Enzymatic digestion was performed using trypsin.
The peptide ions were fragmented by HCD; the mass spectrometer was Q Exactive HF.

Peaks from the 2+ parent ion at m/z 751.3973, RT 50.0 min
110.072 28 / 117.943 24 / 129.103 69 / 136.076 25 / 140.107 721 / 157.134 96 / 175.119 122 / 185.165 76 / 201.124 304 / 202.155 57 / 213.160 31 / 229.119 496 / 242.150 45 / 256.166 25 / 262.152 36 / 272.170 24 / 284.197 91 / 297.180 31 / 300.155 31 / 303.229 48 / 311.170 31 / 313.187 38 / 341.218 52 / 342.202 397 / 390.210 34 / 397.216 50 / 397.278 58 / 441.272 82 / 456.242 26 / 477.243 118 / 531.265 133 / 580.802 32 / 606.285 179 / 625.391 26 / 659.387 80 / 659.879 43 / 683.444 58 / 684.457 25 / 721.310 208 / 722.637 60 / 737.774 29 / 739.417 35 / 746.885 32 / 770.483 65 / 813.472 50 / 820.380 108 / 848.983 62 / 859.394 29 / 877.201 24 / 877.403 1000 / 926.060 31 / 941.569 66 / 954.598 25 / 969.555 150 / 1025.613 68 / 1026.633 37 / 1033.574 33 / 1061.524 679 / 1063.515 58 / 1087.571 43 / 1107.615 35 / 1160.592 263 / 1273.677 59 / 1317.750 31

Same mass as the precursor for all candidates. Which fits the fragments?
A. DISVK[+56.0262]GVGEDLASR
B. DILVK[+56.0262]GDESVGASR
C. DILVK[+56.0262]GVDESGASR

C

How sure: probable, 90%
Peak assignments: y1 = 175.119 | y2 = 262.152 | y4 = 390.210 | y5 = 477.243 | y6 = 606.285 | y7 = 721.310 | y8 = 820.380 | y9 = 877.403 | y10 = 1061.524 | y10^2+ = 531.265 | y11 = 1160.592 | y11^2+ = 580.802 | y12 = 1273.677 | b2 = 229.119 | b3 = 342.202 | b4 = 441.272 | b5 = 625.391 | y9-H2O = 859.394 | a2 = 201.124 | int. LV-CO = 185.165 | int. LV = 213.160 | int. K[+56.0262]G = 242.150 | int. VK[+56.0262] = 284.197 | int. VK[+56.0262]G = 341.218